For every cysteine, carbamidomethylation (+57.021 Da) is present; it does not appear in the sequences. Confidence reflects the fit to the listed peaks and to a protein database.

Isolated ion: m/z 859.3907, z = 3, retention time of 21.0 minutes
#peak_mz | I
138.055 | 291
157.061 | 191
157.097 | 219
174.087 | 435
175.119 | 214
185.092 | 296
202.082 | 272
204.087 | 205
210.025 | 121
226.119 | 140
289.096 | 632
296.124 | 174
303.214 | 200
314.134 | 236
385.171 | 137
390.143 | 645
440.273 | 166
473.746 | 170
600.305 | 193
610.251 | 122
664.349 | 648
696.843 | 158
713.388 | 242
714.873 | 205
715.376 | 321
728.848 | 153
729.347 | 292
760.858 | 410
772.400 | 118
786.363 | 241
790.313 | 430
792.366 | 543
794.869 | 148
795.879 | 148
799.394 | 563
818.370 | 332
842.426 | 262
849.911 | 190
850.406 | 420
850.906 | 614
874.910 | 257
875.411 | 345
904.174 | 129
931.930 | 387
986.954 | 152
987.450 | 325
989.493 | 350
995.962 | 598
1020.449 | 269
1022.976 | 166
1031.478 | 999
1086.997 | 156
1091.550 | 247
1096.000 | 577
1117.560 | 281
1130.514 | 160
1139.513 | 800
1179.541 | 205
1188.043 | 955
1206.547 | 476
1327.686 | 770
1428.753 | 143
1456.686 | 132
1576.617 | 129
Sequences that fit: {"NSPSEAQNLDENTTEGW(+15.99)ENRIR": "65%"}
Precursor neutral mass: 2575.150 Da
What each peak is: 175.119 = y1 +R | 473.746 = y7^2 | 760.858 = y12^2 | 818.370 = y13^2 +D | 874.910 = y14^2 +L | 931.930 = y15^2 +N | 995.962 = y16^2 +Q | 1031.478 = y17^2 +A | 1096.000 = y18^2 +E | 1139.513 = y19^2 +S | 1188.043 = y20^2 +P | 792.366 = y20^3 | 202.082 = b2 +NS | 986.954 = y16-18^2 | 987.450 = y16-17^2 | 1022.976 = y17-17^2 | 1086.997 = y18-18^2 | 1130.514 = y19-18^2 | 1179.541 = y20-17^2 | 174.087 = a2 | 296.124 = int. PSE-18 | 314.134 = int. PSE | 385.171 = int. PSEA | 875.411 = y14^2+i

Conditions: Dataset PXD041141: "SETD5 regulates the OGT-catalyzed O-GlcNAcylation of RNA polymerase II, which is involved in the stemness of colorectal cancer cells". The sample was taken from Homo sapiens. Digest: trypsin. The peptide ions were fragmented by HCD; the mass spectrometer was Orbitrap Fusion Lumos.